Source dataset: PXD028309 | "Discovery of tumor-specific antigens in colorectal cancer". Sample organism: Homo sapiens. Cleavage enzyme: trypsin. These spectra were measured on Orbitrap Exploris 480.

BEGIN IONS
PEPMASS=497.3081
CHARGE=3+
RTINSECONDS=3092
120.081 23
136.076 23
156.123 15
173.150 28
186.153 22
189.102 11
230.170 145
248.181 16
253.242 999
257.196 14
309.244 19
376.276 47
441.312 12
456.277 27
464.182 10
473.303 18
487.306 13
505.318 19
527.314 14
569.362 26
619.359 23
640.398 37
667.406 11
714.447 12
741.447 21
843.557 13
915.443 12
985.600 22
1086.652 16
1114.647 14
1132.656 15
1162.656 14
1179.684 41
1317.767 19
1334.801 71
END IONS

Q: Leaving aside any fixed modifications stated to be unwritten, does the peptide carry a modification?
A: Yes, the peptide bears a TMT 6/10/11-plex tag on the N-terminus and a TMT 6/10/11-plex tag on K9.

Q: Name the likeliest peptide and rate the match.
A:
* (tmt)-SRLATLNEK(tmt): secure

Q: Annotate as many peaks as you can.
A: y1 at 376.276, y2 at 505.318, y3 at 619.359, b2 at 473.303, b7 at 985.600, b8 at 1114.647, y2-18 at 487.306, b2-17 at 456.277, b3-17 at 569.362, b4-17 at 640.398, b5-17 at 741.447, a8 at 1086.652, tag ion at 230.170

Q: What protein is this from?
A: Protein BRICK1 (BRK1, Q8WUW1), residues 45 to 53.